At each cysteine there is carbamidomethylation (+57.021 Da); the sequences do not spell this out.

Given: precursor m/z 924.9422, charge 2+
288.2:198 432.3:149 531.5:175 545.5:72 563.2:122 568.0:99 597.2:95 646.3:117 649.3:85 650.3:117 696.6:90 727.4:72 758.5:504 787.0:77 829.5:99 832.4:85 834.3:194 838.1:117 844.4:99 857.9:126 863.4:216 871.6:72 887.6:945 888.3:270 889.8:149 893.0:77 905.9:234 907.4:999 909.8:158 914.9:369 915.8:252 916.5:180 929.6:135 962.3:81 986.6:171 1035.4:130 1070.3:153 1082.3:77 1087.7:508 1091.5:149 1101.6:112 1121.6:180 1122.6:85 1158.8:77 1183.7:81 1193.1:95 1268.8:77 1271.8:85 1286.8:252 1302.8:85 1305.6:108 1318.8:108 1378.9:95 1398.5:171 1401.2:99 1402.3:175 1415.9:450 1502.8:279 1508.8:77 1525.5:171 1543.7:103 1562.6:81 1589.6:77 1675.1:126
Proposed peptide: MQSTDQATVENLNELR - 0.99
Molecular formula: C74H125N23O30S | Theoretical neutral mass: 1847.8683 Da | Cleavages seen: 9 of 15 | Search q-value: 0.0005 | Neutral mass: 1847.870 Da
Assigned peaks:
- y2, 288.2
- b5-H2O, 545.5
- b5, 563.2
- y6, 758.5
- b8, 863.4
- y7, 887.6
- y8, 986.6
- y9, 1087.7
- b10, 1091.5
- y10, 1158.8
- y11-H2O, 1268.8
- y11, 1286.8
- b12, 1318.8
- y13, 1502.8
- b14-H2O, 1543.7

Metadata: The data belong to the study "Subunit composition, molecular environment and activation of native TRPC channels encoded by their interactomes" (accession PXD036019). Species listed for the study: Mus musculus and Rattus norvegicus. Experimental condition: material: brain plasma membrane-enriched fraction; genotype: wild type; extract: solubilised in ComplexioLyte CL-91. The proteins were cleaved with trypsin. Fragment m/z values are accurate only to about 0.5.